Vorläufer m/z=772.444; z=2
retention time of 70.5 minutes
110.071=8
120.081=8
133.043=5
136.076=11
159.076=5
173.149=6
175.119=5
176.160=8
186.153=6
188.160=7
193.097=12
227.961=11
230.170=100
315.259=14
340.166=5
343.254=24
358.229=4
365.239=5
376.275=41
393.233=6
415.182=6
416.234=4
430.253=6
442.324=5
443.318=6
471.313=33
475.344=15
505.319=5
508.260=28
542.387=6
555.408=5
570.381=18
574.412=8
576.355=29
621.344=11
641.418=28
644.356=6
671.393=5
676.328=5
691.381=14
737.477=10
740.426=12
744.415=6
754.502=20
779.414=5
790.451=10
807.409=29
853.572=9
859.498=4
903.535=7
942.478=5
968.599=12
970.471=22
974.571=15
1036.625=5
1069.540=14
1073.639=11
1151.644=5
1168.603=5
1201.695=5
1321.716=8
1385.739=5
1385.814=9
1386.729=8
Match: (tmt)-YDLE(cam)YVVK(tmt)
Estimated probability: 90%
Modifications: a TMT 6/10/11-plex tag on the N-terminus, carbamidomethylation on E4 and a TMT 6/10/11-plex tag on K8; Chemical formula: C67[13C]8H116N12[15N]2O20; Share of listed intensity explained: 43%; Backbone bonds with an ion: 7 of 7; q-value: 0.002
Ions assigned: Y immonium at 136.076; intact tag at 230.170; a1+ at 365.239; y1+ at 376.275; b1+ at 393.233; int. DLE(cam) at 415.182; y2+ at 475.344; b2+ at 508.260; y3+ at 574.412; b3+ at 621.344; y4+ at 737.477; a4+ at 779.414; b4+ at 807.409; a5+ at 942.478; b5+ at 970.471; y6+ at 1036.625; b6+ at 1069.540; y7+ at 1151.644; b7+ at 1168.603

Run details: Sample species: Drosophila melanogaster. Sample details: material: embryos; time: 18-24 h after egg laying; extract: anti-HA immunoprecipitation; mixed conditions: BRWD3-HA IP and Oregon-R control IP, 3 replicates each. The proteins had been digested by trypsin. The mass spectrometer used was Orbitrap Fusion, with HCD as the fragmentation method.